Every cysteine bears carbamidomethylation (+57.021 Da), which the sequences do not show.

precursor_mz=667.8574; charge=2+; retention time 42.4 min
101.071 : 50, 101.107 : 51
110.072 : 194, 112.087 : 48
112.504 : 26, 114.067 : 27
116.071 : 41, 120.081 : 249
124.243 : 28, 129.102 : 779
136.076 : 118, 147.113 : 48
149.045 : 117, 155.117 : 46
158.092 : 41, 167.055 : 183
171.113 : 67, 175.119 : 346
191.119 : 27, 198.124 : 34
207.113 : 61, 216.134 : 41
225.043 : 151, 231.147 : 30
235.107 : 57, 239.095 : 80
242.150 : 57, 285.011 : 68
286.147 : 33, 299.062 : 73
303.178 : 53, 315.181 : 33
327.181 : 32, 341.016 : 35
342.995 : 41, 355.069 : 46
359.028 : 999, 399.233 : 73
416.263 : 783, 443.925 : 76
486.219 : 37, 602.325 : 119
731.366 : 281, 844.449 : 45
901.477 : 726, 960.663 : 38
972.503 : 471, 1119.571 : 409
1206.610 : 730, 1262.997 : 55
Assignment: KSFAGLEADIGAR (confidence 99%)
Modifications: none
Monoisotopic mass: 1333.6990 Da
Error: +0.9 ppm
Share of listed intensity explained: 58%
Cleavages seen: 10 of 12
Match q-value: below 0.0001
Source protein: Lipoprotein (FUT82_06000, A0A0B7GR82)
Assigned peaks:
101.071 : 50 (unknown), 101.107 : 51 (a1+)
110.072 : 194 (unknown), 112.087 : 48 (imm. R-NH3)
112.504 : 26 (unknown), 114.067 : 27 (unknown)
116.071 : 41 (unknown), 120.081 : 249 (imm. F)
124.243 : 28 (unknown), 129.102 : 779 (unknown)
136.076 : 118 (unknown), 147.113 : 48 (unknown)
149.045 : 117 (unknown), 155.117 : 46 (unknown)
158.092 : 41 (y1-NH3+), 167.055 : 183 (unknown)
171.113 : 67 (internal GL), 175.119 : 346 (y1+)
191.119 : 27 (unknown), 198.124 : 34 (b2-H2O+)
207.113 : 61 (internal SF-CO), 216.134 : 41 (b2+)
225.043 : 151 (unknown), 231.147 : 30 (unknown)
235.107 : 57 (internal SF), 239.095 : 80 (unknown)
242.150 : 57 (internal AGL), 285.011 : 68 (unknown)
286.147 : 33 (y3-NH3+), 299.062 : 73 (unknown)
303.178 : 53 (y3+), 315.181 : 33 (unknown)
327.181 : 32 (unknown), 341.016 : 35 (unknown)
342.995 : 41 (unknown), 355.069 : 46 (unknown)
359.028 : 999 (unknown), 399.233 : 73 (y4-NH3+)
416.263 : 783 (y4+), 443.925 : 76 (unknown)
486.219 : 37 (unknown), 602.325 : 119 (y6+)
731.366 : 281 (y7+), 844.449 : 45 (y8+)
901.477 : 726 (y9+), 960.663 : 38 (unknown)
972.503 : 471 (y10+), 1119.571 : 409 (y11+)
1206.610 : 730 (y12+), 1262.997 : 55 (unknown)

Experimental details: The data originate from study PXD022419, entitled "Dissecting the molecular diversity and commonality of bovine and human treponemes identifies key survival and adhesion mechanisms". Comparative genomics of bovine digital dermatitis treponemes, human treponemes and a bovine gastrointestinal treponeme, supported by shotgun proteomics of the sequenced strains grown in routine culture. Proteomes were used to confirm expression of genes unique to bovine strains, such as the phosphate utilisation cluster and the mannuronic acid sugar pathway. Sample details: material: cell pellet. For digestion, trypsin was used. Acquired on Q Exactive.